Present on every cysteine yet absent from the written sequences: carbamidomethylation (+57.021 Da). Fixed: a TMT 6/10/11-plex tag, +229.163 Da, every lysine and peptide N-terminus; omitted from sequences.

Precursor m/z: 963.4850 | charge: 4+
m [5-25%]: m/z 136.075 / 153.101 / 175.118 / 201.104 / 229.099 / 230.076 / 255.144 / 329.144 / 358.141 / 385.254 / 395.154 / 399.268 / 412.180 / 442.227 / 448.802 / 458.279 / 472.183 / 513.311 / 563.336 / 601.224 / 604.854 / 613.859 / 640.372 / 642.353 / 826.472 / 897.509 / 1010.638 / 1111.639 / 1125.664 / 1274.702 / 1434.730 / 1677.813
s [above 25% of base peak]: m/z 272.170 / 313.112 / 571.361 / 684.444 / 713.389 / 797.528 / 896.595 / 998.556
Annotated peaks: {"y1 +R": 175.12, "y2 +P": 272.17, "y3 +I": 385.25, "y4 +Q": 513.31, "y5 +E": 642.35, "y6 +A": 713.39, "y7 +L": 826.47, "y8 +A": 897.51, "y9 +T": 998.56, "y10 +L": 1111.64, "y11 +Y": 1274.70, "y12 +C": 1434.73, "y14 +NE": 1677.81, "b2 +DL": 458.28, "b3 +I": 571.36, "b4 +L": 684.44, "b5 +L": 797.53, "b6 +V": 896.60, "b7 +N": 1010.64, "b8 +D": 1125.66, "y2-NH3": 255.14, "internal PM-CO": 201.10, "internal PM": 229.10, "internal ND": 230.08, "internal VND": 329.14, "internal PME": 358.14, "internal LVND": 442.23, "internal PMEN": 472.18, "internal PMENE": 601.22, "immonium Y": 136.08}
Leading candidate: DLILLVNDTAAVAYDPMENECYLTALAEQIPR, almost certain, 99%
Mods: only the fixed ones
Monoisotopic mass: 3849.9372 Da
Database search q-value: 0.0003
Order not fixed by the main ion series: D1-L2, T9-E18, N19-E20

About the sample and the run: Peptides were produced with trypsin as the protease. Dissociation method: HCD.